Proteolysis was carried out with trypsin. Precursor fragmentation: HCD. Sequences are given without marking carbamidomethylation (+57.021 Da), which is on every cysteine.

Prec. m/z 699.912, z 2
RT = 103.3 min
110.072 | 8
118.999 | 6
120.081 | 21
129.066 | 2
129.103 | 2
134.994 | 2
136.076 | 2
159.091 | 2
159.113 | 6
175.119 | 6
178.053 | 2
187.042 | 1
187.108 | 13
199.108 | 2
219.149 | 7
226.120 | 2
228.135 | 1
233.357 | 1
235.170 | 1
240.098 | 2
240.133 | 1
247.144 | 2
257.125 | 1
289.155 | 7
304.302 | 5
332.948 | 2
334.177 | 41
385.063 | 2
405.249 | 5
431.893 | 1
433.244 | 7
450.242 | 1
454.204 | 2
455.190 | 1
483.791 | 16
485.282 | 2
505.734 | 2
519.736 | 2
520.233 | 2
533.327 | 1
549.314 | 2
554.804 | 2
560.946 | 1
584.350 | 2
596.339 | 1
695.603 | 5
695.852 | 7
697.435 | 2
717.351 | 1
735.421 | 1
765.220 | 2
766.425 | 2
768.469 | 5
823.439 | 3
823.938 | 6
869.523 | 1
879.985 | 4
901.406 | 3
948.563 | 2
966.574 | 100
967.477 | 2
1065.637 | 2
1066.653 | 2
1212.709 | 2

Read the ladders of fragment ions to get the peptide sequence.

Precursor m/z 699.912 at 2+ works out to 1397.809 Da neutral mass.

Reading the y ions from the C-terminus, with water plus a proton (19.018) as the start:
y1 175.119: +156.101 = R
y? 485.282: +310.163 = unidentified residues
y? 584.350: +99.068 = V
y? 697.435: +113.085 = L/I
y? 768.469: +71.034 = A
y? 869.523: +101.054 = T
y? 966.574: +97.051 = P
y? 1065.637: +99.063 = V
y? 1212.709: +147.072 = F
Whole peptide (MH+) minus the last y ion: 186.11 = maybe S + V; order not shown

b ions read from the N-terminal end; the starting point is a proton (1.007):
b2 187.108: +186.101 = maybe S + V; order not shown
b3 334.177: +147.069 = F
b4 433.244: +99.067 = V

Result: (186.101 Da)FVPTALV(310.163 Da)R, incomplete where a mass is shown. L = Leu or Ile.

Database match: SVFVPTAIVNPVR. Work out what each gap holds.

SV weighs 186.100, for the gap of 186.101.
NPV weighs 310.164, for the gap of 310.163.
The peptide's calculated mass is 1397.803 Da.

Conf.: 99%
Matched peaks: 120.081 immonium F | 159.113 a2 | 175.119 y1 | 187.108 b2 | 199.108 int PT | 219.149 int VF-CO | 247.144 int VF | 334.177 b3 | 405.249 a4 | 433.244 b4 | 483.791 y9^2+ | 485.282 y4 | 533.327 y10^2+ | 584.350 y5 | 596.339 int PTAIVN | 697.435 y6 | 768.469 y7 | 869.523 y8 | 948.563 y9-H2O | 966.574 y9 | 1065.637 y10 | 1212.709 y11